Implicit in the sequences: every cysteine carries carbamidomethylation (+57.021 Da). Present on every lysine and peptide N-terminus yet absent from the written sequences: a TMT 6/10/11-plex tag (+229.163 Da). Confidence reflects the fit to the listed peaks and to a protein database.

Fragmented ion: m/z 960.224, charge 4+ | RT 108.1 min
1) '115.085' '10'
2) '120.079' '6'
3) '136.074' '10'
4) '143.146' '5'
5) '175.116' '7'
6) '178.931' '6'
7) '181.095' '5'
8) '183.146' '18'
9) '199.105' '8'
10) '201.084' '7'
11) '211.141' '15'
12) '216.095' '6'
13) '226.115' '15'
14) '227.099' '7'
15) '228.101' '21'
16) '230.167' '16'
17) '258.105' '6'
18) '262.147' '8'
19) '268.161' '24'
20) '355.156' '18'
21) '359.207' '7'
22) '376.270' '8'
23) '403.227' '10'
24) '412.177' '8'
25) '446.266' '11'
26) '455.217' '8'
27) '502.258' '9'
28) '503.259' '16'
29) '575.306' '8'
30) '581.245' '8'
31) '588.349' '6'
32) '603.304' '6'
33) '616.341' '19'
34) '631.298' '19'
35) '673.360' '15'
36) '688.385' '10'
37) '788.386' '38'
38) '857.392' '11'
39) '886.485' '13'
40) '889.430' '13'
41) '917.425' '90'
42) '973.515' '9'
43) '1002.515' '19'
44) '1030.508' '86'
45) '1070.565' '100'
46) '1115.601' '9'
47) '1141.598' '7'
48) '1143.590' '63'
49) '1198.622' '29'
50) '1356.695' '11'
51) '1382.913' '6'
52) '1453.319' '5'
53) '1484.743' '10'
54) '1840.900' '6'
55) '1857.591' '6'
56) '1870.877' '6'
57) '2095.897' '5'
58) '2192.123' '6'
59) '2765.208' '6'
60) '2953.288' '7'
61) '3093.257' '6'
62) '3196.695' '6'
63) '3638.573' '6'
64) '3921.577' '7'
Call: EGSLGDELLPLGYAEPEPQEGASAGAPSPTLELASR [secure, 99%]
PTMs: only the fixed ones
Calculated mass: 3836.9159 Da
Share of listed intensity explained: 83%
Species: Mus musculus
Neutral mass: 3836.867 Da
Order taken from the database: G2-S3, P10-E20, G21-A22, S23-A24, P29-T30, L33-A34
Assigned peaks: [(1070.565, "y10"), (917.425, "b7"), (1030.508, "b8"), (1143.590, "b9"), (788.386, "b6"), (1198.622, "y12"), (268.161, "int PLG"), (616.341, "b4"), (1002.515, "a8"), (631.298, "int PLGYAE"), (355.156, "int EPQ"), (183.146, "int LP-28"), (503.259, "b3"), (230.167, "tag ion"), (226.115, "int PQ"), (673.360, "b5"), (211.141, "int LP"), (886.485, "y8"), (889.430, "a7"), (446.266, "y4"), (1356.695, "y14"), (136.074, "imm Y"), (1484.743, "y16"), (688.385, "y6"), (1115.601, "a9"), (502.258, "int PLGYA"), (973.515, "y9"), (199.105, "int PT"), (412.177, "int PQEG"), (262.147, "y2"), (581.245, "int PEPQE"), (575.306, "y5"), (359.207, "b1"), (175.116, "y1"), (201.084, "int AE"), (1141.598, "y11"), (227.099, "int EP"), (216.095, "int GAS"), (258.105, "int QE"), (588.349, "a4"), (181.095, "int PT-18")]

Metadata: This one is from Mus musculus. Digestion protease: trypsin. Recorded with HCD fragmentation (instrument: Orbitrap Exploris 240).